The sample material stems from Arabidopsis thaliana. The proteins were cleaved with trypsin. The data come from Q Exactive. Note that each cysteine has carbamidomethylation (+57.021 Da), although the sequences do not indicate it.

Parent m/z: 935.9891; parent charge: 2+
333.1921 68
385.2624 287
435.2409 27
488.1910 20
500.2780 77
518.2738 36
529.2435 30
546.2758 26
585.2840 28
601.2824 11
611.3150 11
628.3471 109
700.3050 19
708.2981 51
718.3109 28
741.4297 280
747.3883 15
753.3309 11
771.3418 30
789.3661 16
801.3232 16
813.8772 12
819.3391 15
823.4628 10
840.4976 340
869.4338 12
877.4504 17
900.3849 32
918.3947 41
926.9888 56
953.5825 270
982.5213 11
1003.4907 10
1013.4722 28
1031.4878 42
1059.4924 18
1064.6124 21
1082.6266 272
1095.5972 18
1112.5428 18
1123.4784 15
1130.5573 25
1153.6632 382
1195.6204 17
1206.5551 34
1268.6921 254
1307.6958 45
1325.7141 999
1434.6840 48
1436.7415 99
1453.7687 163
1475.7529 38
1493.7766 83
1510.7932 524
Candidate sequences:
#1 VGGFGQGDAEIVLQDPLR - 0.99
Calculated monoisotopic mass: 1869.9585 Da; Mass error: +2.8 ppm; Bond coverage: 12 of 17; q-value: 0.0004
Matched peaks: 385.2624 y_3 | 500.2780 y_4 | 518.2738 a_6 | 529.2435 b_6-NH3 | 546.2758 b_6 | 585.2840 b_7-H2O | 611.3150 y_5-NH3 | 628.3471 y_5 | 700.3050 b_8-H2O | 718.3109 b_8 | 741.4297 y_6 | 747.3883 y_14-NH3++ | 771.3418 b_9-H2O | 789.3661 b_9 | 823.4628 y_7-NH3 | 840.4976 y_7 | 877.4504 y_17-H2O++ | 900.3849 b_10-H2O | 918.3947 b_10 | 926.9888 precursor-H2O++ | 953.5825 y_8 | 1003.4907 a_11 | 1013.4722 b_11-H2O | 1031.4878 b_11 | 1064.6124 y_9-H2O | 1082.6266 y_9 | 1112.5428 b_12-H2O | 1130.5573 b_12 | 1153.6632 y_10 | 1268.6921 y_11 | 1307.6958 y_12-H2O | 1325.7141 y_12 | 1436.7415 y_13-NH3 | 1453.7687 y_13 | 1493.7766 y_14-NH3 | 1510.7932 y_14